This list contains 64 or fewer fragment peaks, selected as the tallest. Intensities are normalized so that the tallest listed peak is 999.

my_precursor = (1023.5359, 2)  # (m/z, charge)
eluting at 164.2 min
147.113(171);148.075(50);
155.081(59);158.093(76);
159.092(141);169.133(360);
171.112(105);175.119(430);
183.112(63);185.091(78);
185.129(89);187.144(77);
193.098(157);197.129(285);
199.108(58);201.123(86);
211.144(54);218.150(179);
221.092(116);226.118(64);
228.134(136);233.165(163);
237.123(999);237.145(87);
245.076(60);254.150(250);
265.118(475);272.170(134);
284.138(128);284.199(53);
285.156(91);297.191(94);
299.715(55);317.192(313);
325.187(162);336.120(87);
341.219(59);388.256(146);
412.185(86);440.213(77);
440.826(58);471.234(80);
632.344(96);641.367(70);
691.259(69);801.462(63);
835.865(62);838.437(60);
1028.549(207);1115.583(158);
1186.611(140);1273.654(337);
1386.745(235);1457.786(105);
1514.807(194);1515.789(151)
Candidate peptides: {"GYDPVGALSASPWISLDAAR": "probable, 90%"}
Modified residues: none
Chemical formula: C92H140N24O29
Matched intensity: 40%
Cleavages seen: 12 of 19
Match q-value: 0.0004
Source protein: Uncharacterized protein (CHLRE_12g555378v5, A0A2K3D742)
Species: Chlamydomonas reinhardtii
Precursor neutral mass: 2045.057 Da
Matched peaks:
m/z 175.12: y1 +R
m/z 317.19: y3 +AA
m/z 632.34: y6 +SLD
m/z 1028.55: y9 +PWI
m/z 1115.58: y10 +S
m/z 1186.61: y11 +A
m/z 1273.65: y12 +S
m/z 1386.75: y13 +L
m/z 1457.79: y14 +A
m/z 1514.81: y15 +G
m/z 221.09: b2 +GY
m/z 336.12: b3 +D
m/z 158.09: y1-NH3
m/z 193.10: a2
m/z 228.13: internal-VGA
m/z 254.15: internal-PVG
m/z 325.19: internal-PVGA
m/z 341.22: internal-VGAL
m/z 159.09: W immonium

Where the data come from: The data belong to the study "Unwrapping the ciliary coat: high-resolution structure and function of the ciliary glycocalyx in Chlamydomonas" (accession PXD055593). Material from Chlamydomonas reinhardtii was analysed. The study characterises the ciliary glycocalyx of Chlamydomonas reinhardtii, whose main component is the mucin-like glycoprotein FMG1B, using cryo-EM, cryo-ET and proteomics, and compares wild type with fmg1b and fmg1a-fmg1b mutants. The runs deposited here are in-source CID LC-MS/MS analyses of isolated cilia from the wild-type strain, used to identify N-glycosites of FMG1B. Experimental condition: strain: M32; genotype: wild type; material: isolated cilia. Proteins were proteolysed with trypsin. Data were collected with HCD fragmentation on Q Exactive HF.